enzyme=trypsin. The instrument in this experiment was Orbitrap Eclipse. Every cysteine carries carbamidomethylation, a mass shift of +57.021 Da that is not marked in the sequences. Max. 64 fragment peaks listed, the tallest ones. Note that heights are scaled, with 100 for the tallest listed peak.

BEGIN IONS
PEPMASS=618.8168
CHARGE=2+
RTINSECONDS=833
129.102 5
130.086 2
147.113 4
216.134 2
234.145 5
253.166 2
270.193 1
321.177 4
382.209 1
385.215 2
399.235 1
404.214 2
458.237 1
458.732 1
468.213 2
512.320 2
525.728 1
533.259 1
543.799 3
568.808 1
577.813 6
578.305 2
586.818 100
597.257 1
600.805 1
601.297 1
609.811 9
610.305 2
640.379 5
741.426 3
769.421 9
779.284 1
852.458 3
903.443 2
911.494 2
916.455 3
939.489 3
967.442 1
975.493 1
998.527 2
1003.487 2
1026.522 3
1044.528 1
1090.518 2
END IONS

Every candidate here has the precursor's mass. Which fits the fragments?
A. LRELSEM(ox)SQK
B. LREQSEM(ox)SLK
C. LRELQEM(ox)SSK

Final answer: C, LRELQEM(ox)SSK. b and y ions matched in the spectrum: 6 for A, 5 for B and 16 for C.

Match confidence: almost certain
Interpreted peaks: y1 (147.113) | y2 (234.145) | y3 (321.177) | y4 (468.213) | y5 (597.257) | y8 (967.442) | b2 (270.193) | b3 (399.235) | b4 (512.320) | b5 (640.379) | b6 (769.421) | b6++ (385.215) | b7 (916.455) | b7++ (458.732) | b8 (1003.487) | b9 (1090.518) | y1-H2O (129.102) | y1-NH3 (130.086) | y2-H2O (216.134) | y4-CH4SO (404.214) | y5-CH4SO (533.259) | y8-CH4SO (903.443) | b2-NH3 (253.166) | b3-NH3 (382.209) | b7-CH4SO (852.458) | b8-CH4SO (939.489) | b9-CH4SO (1026.522) | a6 (741.426) | a8 (975.493) | prec-CH4SO++ (586.818) | prec-H2O++ (609.811) | prec-NH3++ (610.305)